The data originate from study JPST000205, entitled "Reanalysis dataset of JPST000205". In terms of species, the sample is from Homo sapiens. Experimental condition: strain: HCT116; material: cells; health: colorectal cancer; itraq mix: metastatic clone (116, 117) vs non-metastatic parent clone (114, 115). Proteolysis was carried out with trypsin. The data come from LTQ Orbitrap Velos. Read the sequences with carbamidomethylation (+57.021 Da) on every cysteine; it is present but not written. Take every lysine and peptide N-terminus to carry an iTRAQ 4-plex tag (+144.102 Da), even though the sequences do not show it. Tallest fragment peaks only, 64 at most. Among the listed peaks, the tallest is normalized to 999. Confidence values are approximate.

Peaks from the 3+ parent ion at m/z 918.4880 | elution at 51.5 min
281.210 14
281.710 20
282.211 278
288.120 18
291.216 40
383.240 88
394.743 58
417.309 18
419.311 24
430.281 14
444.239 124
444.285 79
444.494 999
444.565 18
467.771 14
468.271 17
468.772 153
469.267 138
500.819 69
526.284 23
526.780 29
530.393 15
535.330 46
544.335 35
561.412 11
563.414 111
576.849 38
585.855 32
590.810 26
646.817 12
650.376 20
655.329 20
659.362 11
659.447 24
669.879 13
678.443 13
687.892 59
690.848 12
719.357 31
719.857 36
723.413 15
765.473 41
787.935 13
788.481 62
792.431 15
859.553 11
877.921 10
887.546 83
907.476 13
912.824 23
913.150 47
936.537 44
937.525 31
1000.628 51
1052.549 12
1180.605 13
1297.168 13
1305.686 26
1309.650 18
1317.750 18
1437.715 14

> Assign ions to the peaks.
ion	m/z
y(2)++	282.211
internal TEG	288.120
y(1)+	291.216
y(4)++	383.240
b(4)++	394.743
b(1)+	417.309
y(6)++	468.772
y(6)++ isotope	469.267
b(6)++	500.819
b(2)+	530.393
b(7)-H2O++	535.330
b(7)++	544.335
y(2)+	563.414
b(8)-H2O++	585.855
b(9)-H2O++	650.376
y(3)+	678.443
b(10)++	687.892
b(11)++	723.413
y(4)+	765.473
b(12)++	787.935
b(4)+	788.481
a(5)+	859.553
b(5)+	887.546
precursor-NH3+++	912.824
precursor-NH3+++ isotope	913.150
y(6)+	936.537
y(6)+ isotope	937.525
b(6)+	1000.628
b(9)+	1317.750

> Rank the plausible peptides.
KLEEVLSTEGAEENGNSDKK (0.99)

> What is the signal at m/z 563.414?
m/z 563.414 is due to y(2)+, that is, the last 2 residues (KK), charge 1+.

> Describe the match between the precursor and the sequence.
Referenced to the computed m/z of 918.4932, the error is -5.7 ppm.

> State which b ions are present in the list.
b1, b2, b4, b5, b6, b7, b9, b10, b11 and b12.

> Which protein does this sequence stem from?
Protein phosphatase 1G (PPM1G, O15355), residues 521 to 540.